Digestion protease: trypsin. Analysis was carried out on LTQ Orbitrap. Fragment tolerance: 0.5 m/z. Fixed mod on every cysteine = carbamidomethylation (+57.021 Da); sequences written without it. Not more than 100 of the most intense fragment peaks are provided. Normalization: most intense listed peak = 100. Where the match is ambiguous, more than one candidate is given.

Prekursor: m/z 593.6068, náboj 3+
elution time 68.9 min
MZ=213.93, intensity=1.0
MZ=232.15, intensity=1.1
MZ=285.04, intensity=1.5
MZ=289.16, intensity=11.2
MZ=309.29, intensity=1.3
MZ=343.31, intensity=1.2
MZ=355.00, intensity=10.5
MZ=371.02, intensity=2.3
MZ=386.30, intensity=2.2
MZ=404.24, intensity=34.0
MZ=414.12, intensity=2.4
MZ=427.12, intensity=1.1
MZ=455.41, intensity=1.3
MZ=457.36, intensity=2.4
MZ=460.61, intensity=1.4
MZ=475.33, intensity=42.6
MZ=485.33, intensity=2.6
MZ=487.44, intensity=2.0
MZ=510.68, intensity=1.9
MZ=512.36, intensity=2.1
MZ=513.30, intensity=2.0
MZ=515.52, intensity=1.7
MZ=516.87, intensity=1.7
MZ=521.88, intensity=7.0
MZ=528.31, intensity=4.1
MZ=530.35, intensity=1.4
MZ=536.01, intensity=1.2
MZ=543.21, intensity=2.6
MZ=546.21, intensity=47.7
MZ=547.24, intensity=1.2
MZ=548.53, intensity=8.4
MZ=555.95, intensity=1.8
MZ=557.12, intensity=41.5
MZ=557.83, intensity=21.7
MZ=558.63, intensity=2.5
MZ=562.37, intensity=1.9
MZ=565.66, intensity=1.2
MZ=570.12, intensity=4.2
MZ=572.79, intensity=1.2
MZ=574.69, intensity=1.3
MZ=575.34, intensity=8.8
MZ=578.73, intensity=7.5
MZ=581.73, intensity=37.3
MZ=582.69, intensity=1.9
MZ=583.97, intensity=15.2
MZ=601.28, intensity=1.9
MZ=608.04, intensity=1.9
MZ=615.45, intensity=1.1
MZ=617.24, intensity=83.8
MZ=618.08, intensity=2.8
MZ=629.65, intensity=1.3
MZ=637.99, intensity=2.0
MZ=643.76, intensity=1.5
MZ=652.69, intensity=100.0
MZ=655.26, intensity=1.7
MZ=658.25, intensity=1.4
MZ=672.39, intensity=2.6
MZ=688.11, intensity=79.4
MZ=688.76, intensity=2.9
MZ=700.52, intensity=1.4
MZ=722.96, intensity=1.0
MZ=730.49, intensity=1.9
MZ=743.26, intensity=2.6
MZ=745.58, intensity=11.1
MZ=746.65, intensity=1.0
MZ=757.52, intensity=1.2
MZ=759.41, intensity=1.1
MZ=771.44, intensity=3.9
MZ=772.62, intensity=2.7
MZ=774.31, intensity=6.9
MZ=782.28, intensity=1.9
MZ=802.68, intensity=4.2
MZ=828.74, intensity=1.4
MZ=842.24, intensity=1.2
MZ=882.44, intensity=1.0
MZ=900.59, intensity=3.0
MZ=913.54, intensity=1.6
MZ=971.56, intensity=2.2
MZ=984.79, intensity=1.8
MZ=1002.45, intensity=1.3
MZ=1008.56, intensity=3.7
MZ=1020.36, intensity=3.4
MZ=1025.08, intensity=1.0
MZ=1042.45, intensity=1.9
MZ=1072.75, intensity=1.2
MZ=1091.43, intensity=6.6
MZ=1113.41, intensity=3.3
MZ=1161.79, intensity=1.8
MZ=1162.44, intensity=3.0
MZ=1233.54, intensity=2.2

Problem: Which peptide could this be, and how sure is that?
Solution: GGYGGLGGGSDAAAAAAADGGR, secure, 99%

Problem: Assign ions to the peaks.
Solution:
ion	m/z
y3	289.16
y4	404.24
y6	546.21
y7	617.24
y16^2+	637.99
b13	1020.36
b14	1091.43
b15	1162.44
b15^2+	581.73
b16	1233.54
b17^2+	652.69
b19^2+	745.58
b20^2+	774.31
y13-H2O^2+	543.21
b12^2+ or y5	475.33
b18^2+ or y8	688.11
y6 isotope	547.24
y7 isotope	618.08

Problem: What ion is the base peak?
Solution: The annotation at m/z 652.69 is b17^2+, which stands for the first 17 residues (GGYGGLGGGSDAAAAAA), charge 2+.

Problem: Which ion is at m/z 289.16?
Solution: It is y3 at m/z 289.16: the last 3 residues (GGR), charge 1+.